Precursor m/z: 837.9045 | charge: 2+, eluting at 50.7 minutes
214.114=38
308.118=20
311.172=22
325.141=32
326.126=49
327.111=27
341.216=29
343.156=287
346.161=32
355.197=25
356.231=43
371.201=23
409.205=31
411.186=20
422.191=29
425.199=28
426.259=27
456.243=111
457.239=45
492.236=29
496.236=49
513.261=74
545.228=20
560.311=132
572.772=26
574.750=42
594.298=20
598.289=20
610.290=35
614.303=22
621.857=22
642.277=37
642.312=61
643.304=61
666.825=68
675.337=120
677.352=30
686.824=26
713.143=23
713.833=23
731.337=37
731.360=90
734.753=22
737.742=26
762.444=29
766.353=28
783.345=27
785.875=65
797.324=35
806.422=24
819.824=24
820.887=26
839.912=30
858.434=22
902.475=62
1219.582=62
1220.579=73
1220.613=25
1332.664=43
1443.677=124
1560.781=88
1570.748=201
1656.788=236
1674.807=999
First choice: NVELGEMNLDHIYK
Conf.: secure, 99%
Other possibilities: nothing close
Chemical formula: C73H115N19O24S
Calculated mass: 1673.8083 Da
Backbone bonds with an ion: 9 of 13
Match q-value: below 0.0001
Neutral mass: 1673.794 Da
Interpreted peaks:
214.114=38 "unknown"
308.118=20 "unknown"
311.172=22 "unknown"
325.141=32 "unknown"
326.126=49 "unknown"
327.111=27 "unknown"
341.216=29 "unknown"
343.156=287 "b3"
346.161=32 "unknown"
355.197=25 "unknown"
356.231=43 "unknown"
371.201=23 "unknown"
409.205=31 "unknown"
411.186=20 "unknown"
422.191=29 "unknown"
425.199=28 "unknown"
426.259=27 "unknown"
456.243=111 "b4"
457.239=45 "unknown"
492.236=29 "unknown"
496.236=49 "b5-NH3"
513.261=74 "b5"
545.228=20 "unknown"
560.311=132 "y4"
572.772=26 "y9-H2O^2"
574.750=42 "unknown"
594.298=20 "unknown"
598.289=20 "unknown"
610.290=35 "y10^2"
614.303=22 "unknown"
621.857=22 "unknown"
642.277=37 "unknown"
642.312=61 "b6"
643.304=61 "unknown"
666.825=68 "y11^2"
675.337=120 "y5"
677.352=30 "unknown"
686.824=26 "unknown"
713.143=23 "unknown"
713.833=23 "unknown"
731.337=37 "unknown"
731.360=90 "y12^2"
734.753=22 "unknown"
737.742=26 "unknown"
762.444=29 "unknown"
766.353=28 "unknown"
783.345=27 "unknown"
785.875=65 "unknown"
797.324=35 "unknown"
806.422=24 "unknown"
819.824=24 "unknown"
820.887=26 "unknown"
839.912=30 "unknown"
858.434=22 "unknown"
902.475=62 "y7"
1219.582=62 "y10"
1220.579=73 "y10 M+1"
1220.613=25 "unknown"
1332.664=43 "y11"
1443.677=124 "y12-H2O"
1560.781=88 "y13"
1570.748=201 "unknown"
1656.788=236 "unknown"
1674.807=999 "p"

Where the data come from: Proteins were proteolysed with trypsin.